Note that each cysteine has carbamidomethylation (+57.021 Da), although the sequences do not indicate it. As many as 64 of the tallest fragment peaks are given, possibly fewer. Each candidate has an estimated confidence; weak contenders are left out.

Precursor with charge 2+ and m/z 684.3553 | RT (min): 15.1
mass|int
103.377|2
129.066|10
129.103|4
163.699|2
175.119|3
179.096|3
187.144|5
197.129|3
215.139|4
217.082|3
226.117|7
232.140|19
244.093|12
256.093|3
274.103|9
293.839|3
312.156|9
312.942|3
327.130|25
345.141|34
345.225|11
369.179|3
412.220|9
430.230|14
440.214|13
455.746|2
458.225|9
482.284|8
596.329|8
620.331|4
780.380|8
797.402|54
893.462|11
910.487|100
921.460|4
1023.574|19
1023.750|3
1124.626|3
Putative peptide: AGDTILNSNHIGR - 0.99
Mods: none; Chemical formula: C56H94N20O20; Calculated monoisotopic mass: 1366.6953 Da; Precursor mass error: +0.5 ppm; Backbone bonds with an ion: 10 of 12; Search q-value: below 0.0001; Protein match: Large ribosomal subunit protein uL2m (Mrpl2, Q9D773); Taxon: Mus musculus; Measured neutral mass: 1366.696 Da; Order not fixed by the main ion series: A1-G2, N7-S8
Ion assignments: 129.066 -> b2 | 175.119 -> y1 | 187.144 -> internal-TI-CO | 197.129 -> internal-TI-H2O | 215.139 -> internal-TI | 217.082 -> internal-DT | 232.140 -> y2 | 244.093 -> b3 | 256.093 -> internal-GDT-H2O | 274.103 -> internal-GDT | 327.130 -> b4-H2O | 345.141 -> b4 | 345.225 -> y3 | 430.230 -> a5 | 440.214 -> b5-H2O | 455.746 -> y8 2+ | 458.225 -> b5 | 482.284 -> y4 | 596.329 -> y5 | 620.331 -> y11 2+ | 780.380 -> y7-NH3 | 797.402 -> y7 | 893.462 -> y8-NH3 | 910.487 -> y8 | 1023.574 -> y9 | 1124.626 -> y10

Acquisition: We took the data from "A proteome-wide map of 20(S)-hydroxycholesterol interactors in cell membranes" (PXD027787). Sample origin: Mus musculus. A biotinylated, photoreactive chemoproteomics probe mimicking the osteogenic oxysterol 20(S)-hydroxycholesterol was used to map its protein interactors in membranes of living mouse fibroblasts. Probe pulldowns with competition by 20(S)-hydroxycholesterol and related sterols were quantified by TMT multiplexing or label-free analysis. Sample details: strain: NIH3T3; material: cell lysate; extract: biotinylated 20(S)-hydroxycholesterol probe pulldown. Digested with trypsin. Tandem mass spectra were obtained by HCD.